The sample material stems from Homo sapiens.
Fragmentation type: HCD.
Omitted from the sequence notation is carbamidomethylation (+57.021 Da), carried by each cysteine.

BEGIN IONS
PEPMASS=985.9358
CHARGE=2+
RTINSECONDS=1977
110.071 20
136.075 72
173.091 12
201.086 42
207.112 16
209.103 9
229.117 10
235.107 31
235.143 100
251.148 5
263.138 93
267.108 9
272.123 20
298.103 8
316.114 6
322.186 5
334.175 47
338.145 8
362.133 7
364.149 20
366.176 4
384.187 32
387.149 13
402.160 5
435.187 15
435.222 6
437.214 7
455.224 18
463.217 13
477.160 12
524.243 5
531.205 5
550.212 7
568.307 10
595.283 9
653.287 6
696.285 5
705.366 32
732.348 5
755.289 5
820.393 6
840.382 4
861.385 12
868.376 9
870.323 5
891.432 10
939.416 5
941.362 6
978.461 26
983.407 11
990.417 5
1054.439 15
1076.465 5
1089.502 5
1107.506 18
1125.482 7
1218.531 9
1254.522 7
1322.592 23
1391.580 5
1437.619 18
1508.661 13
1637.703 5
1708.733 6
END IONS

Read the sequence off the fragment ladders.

Taking the precursor at m/z 985.9358 with its charge of 2+, we get a neutral mass of 1969.857 Da.

Reading from the C-terminal end, the y series starts at water plus a proton (19.018):
y? 384.187: +365.169 = an unread stretch
y? 455.224: +71.037 = A
y? 568.307: +113.083 = L/I
y? 705.366: +137.059 = H
y? 820.393: +115.027 = D
y? 891.432: +71.039 = A
y? 978.461: +87.029 = S
y? 1107.506: +129.045 = E
y? 1322.592: +215.086 = possibly N + T, or Q + S
y? 1437.619: +115.027 = D
y? 1508.661: +71.042 = A
y? 1637.703: +129.042 = E
y? 1708.733: +71.030 = A
MH+ exceeds the last y ion by 262.13, corresponding to possibly V + Y

b series | from N-terminus | start H+ (1.007):
b2 263.138: +262.131 = possibly V + Y
b3 334.175: +71.037 = A
b4 463.217: +129.042 = E

Combined: [262.131]AEAD[215.086]ESADHLA[365.169]. These steps give only the mass of each gap. L stands for leucine or isoleucine, which have the same mass.

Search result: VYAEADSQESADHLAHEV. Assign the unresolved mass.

- VY: calculated 262.132, observed 262.131
- SQ: calculated 215.091, observed 215.086
- HEV: calculated 365.170, observed 365.169
The whole peptide comes to 1969.865 Da, against 1969.857 measured.

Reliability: almost certain
Marked peaks: 235.143 (a2), 263.138 (b2), 136.075 (Y immonium), 334.175 (b3), 201.086 (int. AE), 384.187 (y3), 705.366 (y6), 235.107 (int. YA), 978.461 (y9), 1322.592 (y12), 364.149 (int. YAE), 110.071 (H immonium), 272.123 (int. AEA), 455.224 (y4), 1107.506 (y10), 1437.619 (y13), 207.112 (int. YA-CO), 435.187 (int. YAEA), 387.149 (int. AEAD), 1508.661 (y14), 463.217 (b4), 173.091 (int. AE-CO), 891.432 (y8), 229.117 (y2-H2O), 568.307 (y5), 267.108 (int. HE), 209.103 (int. AH), 1218.531 (y11-NH3), 338.145 (int. AHE), 298.103 (int. EAD-H2O), 437.214 (y4-H2O), 316.114 (int. EAD), 1708.733 (y16), 435.222 (a4), 653.287 (y12-NH3^2+), 820.393 (y7), 1089.502 (y10-H2O), 402.160 (int. ADSQ), 1637.703 (y15), 251.148 (int. HL), 322.186 (int. HLA), 366.176 (y3-H2O)